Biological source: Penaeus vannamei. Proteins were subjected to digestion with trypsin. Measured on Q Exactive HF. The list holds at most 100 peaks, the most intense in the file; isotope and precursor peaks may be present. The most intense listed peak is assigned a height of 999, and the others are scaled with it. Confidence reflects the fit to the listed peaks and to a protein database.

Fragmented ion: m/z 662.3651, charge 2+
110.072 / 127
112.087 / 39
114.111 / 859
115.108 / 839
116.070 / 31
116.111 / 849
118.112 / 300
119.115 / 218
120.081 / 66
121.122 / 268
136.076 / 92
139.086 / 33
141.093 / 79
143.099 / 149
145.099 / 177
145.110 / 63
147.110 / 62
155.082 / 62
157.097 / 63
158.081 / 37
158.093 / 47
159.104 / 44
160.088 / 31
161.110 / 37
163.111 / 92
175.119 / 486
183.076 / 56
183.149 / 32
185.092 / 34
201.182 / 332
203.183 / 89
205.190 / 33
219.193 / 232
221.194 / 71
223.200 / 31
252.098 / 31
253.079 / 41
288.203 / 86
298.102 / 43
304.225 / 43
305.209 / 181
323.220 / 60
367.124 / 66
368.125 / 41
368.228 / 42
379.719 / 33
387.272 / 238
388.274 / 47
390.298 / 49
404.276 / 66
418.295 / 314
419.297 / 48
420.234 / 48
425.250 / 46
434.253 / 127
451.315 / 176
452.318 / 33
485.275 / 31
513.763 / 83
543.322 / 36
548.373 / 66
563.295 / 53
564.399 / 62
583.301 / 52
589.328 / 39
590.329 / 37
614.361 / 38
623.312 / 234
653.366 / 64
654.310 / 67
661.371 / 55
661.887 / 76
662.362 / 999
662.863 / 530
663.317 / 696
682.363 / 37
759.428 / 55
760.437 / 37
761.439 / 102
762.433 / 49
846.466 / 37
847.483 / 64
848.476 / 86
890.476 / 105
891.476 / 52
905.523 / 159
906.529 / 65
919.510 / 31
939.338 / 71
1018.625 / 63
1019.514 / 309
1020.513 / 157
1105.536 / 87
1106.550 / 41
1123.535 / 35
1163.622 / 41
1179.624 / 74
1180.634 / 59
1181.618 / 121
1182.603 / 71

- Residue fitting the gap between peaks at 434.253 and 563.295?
  Observed difference: 129.042. Matching residue: glutamate (E). Residue mass: 129.043.

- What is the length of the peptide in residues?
  The peptide is 9 residues long.

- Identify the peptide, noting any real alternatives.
  1. [iTRAQ8plex]-EEFATGPLR (very strong, 99%)

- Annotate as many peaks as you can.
  112.087 → Imm-R-NH3
114.111 → reporter ion
115.108 → reporter ion
116.111 → reporter ion
118.112 → reporter ion
119.115 → reporter ion
121.122 → reporter ion
158.093 → y1-NH3
175.119 → y1
288.203 → y2
368.228 → y3-NH3
425.250 → y4-NH3
434.253 → b1
543.322 → y5
563.295 → b2
614.361 → y6
653.366 → parent-H2O²⁺
662.362 → parent²⁺
662.863 → parent²⁺+i
682.363 → a3
761.439 → y7
890.476 → y8
891.476 → y8+i

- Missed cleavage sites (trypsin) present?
  No missed sites.

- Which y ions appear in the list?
  y1, y2, y5, y6, y7 and y8.